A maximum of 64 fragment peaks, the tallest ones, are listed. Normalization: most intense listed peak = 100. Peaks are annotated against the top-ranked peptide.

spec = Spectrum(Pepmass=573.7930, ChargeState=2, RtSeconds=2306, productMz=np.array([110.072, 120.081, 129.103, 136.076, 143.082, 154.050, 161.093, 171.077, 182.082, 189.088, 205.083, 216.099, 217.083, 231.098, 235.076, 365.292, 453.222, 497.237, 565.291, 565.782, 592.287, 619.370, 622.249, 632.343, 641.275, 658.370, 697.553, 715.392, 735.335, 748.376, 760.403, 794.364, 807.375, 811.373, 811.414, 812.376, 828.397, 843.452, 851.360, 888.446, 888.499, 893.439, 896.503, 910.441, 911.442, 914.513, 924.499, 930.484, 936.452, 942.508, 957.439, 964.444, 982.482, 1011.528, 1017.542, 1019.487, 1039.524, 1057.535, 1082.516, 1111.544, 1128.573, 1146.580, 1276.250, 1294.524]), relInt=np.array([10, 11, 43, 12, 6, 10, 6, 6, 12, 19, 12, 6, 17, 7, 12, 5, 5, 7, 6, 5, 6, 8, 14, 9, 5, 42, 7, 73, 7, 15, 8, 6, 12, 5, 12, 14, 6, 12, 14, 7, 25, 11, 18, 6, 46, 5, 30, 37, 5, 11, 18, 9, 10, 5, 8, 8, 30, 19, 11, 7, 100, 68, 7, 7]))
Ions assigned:
m/z 205.083: y_2
m/z 632.343: y_5
m/z 760.403: y_6
m/z 888.499: y_7
m/z 1017.542: y_8
m/z 942.508: b_7
m/z 1057.535: b_8
m/z 497.237: b_4-H2O
m/z 811.414: b_6-H2O
m/z 924.499: b_7-H2O
m/z 1039.524: b_8-H2O
m/z 231.098: a_2
m/z 914.513: a_7
m/z 1146.580: parent
Candidate sequences:
1. EEKQKWLDA | confident
PTMs: none
Theoretical neutral mass: 1145.5717 Da
Bond coverage: 6 of 8
Source protein: Phosphatidylinositol 3,4,5-trisphosphate-dependent Rac exchanger 1 protein (PREX1, Q8TCU6)
Protein positions: 378-386

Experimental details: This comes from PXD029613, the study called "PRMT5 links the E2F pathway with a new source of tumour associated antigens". The material is from Homo sapiens. Immunopeptidomics of HLA class I peptides from HCT116 colon cancer cells treated with the PRMT5 inhibitor T1-44 or DMSO vehicle. The aim is to find retained-intron-derived peptides presented on MHC class I after PRMT5 inhibition. Conditions of this sample: strain: HCT116; material: colon cancer cells. Take into account that no protease digestion was applied to these peptides. Note that the instrument was Orbitrap Fusion Lumos.